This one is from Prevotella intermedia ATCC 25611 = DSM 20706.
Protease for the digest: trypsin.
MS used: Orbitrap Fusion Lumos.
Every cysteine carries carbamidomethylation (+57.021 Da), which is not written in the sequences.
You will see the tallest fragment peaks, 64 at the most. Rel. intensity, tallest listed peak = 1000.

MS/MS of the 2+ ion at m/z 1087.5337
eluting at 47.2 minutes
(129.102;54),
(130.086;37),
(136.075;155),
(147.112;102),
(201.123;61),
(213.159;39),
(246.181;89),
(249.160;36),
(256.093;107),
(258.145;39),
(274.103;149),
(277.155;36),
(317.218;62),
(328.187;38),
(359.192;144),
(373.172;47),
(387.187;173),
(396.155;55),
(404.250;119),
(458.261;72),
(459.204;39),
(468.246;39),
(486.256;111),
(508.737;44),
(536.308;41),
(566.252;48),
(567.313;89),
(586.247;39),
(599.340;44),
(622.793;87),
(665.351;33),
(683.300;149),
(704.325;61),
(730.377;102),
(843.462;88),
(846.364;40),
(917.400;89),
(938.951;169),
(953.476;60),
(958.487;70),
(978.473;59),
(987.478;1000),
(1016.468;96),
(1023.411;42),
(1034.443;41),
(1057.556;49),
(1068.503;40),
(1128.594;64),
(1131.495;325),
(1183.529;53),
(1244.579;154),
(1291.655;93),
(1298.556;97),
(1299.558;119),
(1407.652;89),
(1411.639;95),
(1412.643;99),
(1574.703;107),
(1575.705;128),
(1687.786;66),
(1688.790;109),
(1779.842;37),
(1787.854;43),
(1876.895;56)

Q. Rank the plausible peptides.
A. VTPPGGGTTDYAVDIYYSAVK [99%]

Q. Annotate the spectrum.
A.
y1 147.112
y2 246.181
y3 317.218
y4 404.250
y5 567.313
y6 730.377
y7 843.462
y8 958.487
y9 1057.556
y10 1128.594
y11 1291.655
y17 1779.842
y18 1876.895
y18++ 938.951
y19++ 987.478
b2 201.123
y1-H2O 129.102
y1-NH3 130.086
y19-H2O++ 978.473
int(IY-CO) 249.160
int(SAV) 258.145
int(IY) 277.155
int(VDI) 328.187
immonium Y 136.075